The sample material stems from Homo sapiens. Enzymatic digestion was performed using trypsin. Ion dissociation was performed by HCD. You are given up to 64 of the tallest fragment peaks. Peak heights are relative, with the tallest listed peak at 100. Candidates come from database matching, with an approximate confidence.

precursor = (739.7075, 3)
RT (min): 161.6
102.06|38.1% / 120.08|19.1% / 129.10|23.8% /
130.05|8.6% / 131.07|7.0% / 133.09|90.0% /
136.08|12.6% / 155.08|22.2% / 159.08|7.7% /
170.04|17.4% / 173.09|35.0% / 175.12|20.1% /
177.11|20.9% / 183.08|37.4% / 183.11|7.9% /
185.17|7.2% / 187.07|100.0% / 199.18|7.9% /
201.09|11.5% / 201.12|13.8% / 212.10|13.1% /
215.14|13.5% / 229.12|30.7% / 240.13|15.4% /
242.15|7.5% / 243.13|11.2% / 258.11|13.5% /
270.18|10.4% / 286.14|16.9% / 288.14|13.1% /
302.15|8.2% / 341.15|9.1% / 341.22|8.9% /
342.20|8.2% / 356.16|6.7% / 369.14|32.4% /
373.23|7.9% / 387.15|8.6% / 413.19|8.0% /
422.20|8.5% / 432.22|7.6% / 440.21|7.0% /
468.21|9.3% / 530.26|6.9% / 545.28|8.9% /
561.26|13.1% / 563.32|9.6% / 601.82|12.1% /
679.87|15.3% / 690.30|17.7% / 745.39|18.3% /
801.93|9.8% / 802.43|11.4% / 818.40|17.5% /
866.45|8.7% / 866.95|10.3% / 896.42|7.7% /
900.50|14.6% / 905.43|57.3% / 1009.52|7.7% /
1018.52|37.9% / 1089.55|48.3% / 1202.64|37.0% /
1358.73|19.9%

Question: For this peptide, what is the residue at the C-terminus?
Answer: Arginine, symbol R.

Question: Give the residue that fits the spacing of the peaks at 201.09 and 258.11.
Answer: Peak-to-peak difference 57.02; matches glycine (G), residue mass 57.02.

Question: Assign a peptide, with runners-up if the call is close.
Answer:
1. EAGEVELMGVLALSKEEQER	0.99

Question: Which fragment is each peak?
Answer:
187.07: int(GE)
905.43: y7
1089.55: y9
102.06: a1
1018.52: y8
183.08: b2-H2O
1202.64: y10
173.09: a2
369.14: b4-H2O
229.12: int(EV)
175.12: y1
1358.73: y12
745.39: y13++
690.30: y5
818.40: y6
286.14: int(GEV)
679.87: y12++
201.12: int(LS)
215.14: int(EL-CO)
258.11: b3
288.14: int(MGV)
561.26: y4
601.82: y10++
201.09: b2
802.43: y14++ 13C
243.13: int(EL)
270.18: int(GVL)
866.95: y15++ 13C
801.93: y14++
468.21: b5-H2O
545.28: y9++
341.22: int(GVLA)
866.45: y15++
387.15: b4
342.20: int(VEL)
302.15: int(LMG)
183.11: int(LS-H2O)
159.08: int(GE-CO)
432.22: y3

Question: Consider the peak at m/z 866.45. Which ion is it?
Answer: The ion y15++ accounts for m/z 866.45: the last 15 residues (ELMGVLALSKEEQER), charge 2+.